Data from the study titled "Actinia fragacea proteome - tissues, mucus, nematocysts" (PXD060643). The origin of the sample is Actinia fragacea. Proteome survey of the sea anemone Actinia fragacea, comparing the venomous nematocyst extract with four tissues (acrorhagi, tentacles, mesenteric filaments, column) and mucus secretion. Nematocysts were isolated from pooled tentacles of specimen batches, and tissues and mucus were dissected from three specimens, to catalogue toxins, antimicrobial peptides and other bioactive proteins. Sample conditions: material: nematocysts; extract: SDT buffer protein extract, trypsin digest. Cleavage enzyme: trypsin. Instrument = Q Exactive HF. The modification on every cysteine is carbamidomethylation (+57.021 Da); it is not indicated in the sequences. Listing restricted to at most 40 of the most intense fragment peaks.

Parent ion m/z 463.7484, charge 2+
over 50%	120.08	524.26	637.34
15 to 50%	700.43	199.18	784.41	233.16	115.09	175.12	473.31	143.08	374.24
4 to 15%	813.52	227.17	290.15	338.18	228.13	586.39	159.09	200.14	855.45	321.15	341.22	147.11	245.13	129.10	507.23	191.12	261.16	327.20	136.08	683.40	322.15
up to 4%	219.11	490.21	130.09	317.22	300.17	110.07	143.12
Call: AAFIWYR - almost certain, 99%
Modifications: none; Elemental formula: C47H63N11O9; Calculated monoisotopic mass: 925.4810 Da; Precursor mass error: +1.3 ppm; Intensity explained: 65%; Protein: (S)-3-amino-2-methylpropionate transaminase (LOC116302375, A0A6P8IM98); Residues: 171-177
Explained peaks: 115.09 (a2), 120.08 (immonium F), 136.08 (immonium Y), 143.08 (b2), 159.09 (immonium W), 175.12 (y1), 191.12 (internal AF-CO), 219.11 (internal AF), 233.16 (internal FI-CO), 261.16 (internal FI), 290.15 (b3), 300.17 (internal IW), 321.15 (y2-NH3), 338.18 (y2), 507.23 (y3-NH3), 524.26 (y3), 637.34 (y4), 784.41 (y5), 855.45 (y6)